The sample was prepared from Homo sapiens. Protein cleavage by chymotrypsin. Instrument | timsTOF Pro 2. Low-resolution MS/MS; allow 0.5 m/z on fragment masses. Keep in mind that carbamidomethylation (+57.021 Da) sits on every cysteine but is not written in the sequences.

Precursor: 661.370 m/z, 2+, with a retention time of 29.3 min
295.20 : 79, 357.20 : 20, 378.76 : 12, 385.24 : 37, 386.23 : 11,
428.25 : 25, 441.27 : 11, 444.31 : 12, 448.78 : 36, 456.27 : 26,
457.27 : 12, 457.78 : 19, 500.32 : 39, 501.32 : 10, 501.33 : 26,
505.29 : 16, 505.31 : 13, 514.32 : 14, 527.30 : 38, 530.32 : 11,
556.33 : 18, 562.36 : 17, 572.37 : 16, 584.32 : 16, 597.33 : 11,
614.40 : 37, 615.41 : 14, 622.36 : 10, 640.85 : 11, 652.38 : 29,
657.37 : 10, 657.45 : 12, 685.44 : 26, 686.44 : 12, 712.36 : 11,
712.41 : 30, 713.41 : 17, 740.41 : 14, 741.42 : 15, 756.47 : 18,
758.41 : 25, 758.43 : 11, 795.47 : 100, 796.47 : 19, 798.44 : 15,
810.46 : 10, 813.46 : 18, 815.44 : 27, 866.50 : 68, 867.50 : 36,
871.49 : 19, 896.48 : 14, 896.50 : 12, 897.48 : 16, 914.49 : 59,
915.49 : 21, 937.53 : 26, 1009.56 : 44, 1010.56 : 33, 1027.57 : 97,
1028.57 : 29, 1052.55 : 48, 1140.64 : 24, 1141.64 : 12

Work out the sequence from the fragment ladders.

The neutral mass is 1320.725 Da for the 2+ precursor at m/z 661.370.

y ladder from the C-terminus, baseline water + proton = 19.018:
y2 295.20: +276.18 = a gap that may be E + F, or E + M(+15.99), or L/I + Y (this step gives no order)
y ion 795.47: +500.27 = a stretch that the mass alone does not identify
y ion 866.50: +71.03 = A
y ion 937.53: +71.03 = A
y ion 1052.55: +115.02 = D
What remains between the final y ion and the whole peptide (MH+)? 269.18 = a gap that may be L/I + R (this step gives no order)

b ladder (N-terminus first), start = proton (1.007):
b ion 385.24: +384.23 = a stretch that the mass alone does not identify
b ion 456.27: +71.03 = A
b ion 527.30: +71.03 = A
b ion 584.32: +57.02 = G
b ion 712.41: +128.09 = K/Q
b ion 813.46: +101.05 = T
b ion 914.49: +101.03 = T
b ion 1027.57: +113.08 = L/I
b ion 1140.64: +113.07 = L/I
Subtracting water and the last b ion from MH+: 163.08 = Y

What the steps support is [269.18 Da]DAAG(K/Q)TTLLY; they leave the rest open. Any L could be I.

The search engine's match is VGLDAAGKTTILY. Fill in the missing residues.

269.18 Da is VGL, whose residues add up to 269.174.
Total: 1320.729 Da calculated, 1320.725 Da from the precursor.

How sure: near certain
Marked peaks: y2 295.20 | y7 795.47 | y8 866.50 | y9 937.53 | y10 1052.55 | b4 385.24 | b5 456.27 | b6 527.30 | b7 584.32 | b8 712.41 | b9 813.46 | b10 914.49 | b11 1027.57 | b12 1140.64 | b10-H2O 896.48 | b10-NH3 897.48 | b11-H2O 1009.56 | a4 357.20 | a5 428.25 | a7 556.33 | precursor-H2O++ 652.38 | b4 isotope 386.23 | b8 isotope 713.41 | y8 isotope 867.50 | b10 isotope 915.49 | b11-H2O isotope 1010.56 | b11 isotope 1028.57 | b12 isotope 1141.64